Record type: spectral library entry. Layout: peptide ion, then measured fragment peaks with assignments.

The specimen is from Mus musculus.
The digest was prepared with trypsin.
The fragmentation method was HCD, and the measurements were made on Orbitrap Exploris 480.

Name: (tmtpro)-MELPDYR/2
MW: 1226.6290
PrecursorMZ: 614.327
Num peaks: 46
136.077 10 Imm-Y
157.109 2 y1-H2O
158.093 5 y1-NH3
175.120 18 y1
206.094 4
213.088 5 int. PD
226.611 12
230.172 2
233.182 2
278.152 2
303.147 2
305.216 3 whole tag
320.173 1 y2-H2O
321.158 9 y2-NH3
338.184 100 y2
376.153 2 int. PDY
408.263 2 a1
420.244 3
436.185 2 y3-NH3
436.258 6 b1
451.322 2
477.266 2
490.233 1
533.239 9 y4-NH3
537.307 2 a2
550.266 4 y4
565.302 15 b2
586.331 3
650.391 3 a3
663.350 8 y5
678.387 11 b3
792.394 1 y6
890.468 14 b5
995.469 1
998.480 1
1048.488 1
1049.484 4
1050.483 5
1054.500 1
1055.500 1
1065.510 7
1066.509 14
1067.507 22
1071.520 5
1072.524 6
1097.508 1
Est. probability: 99%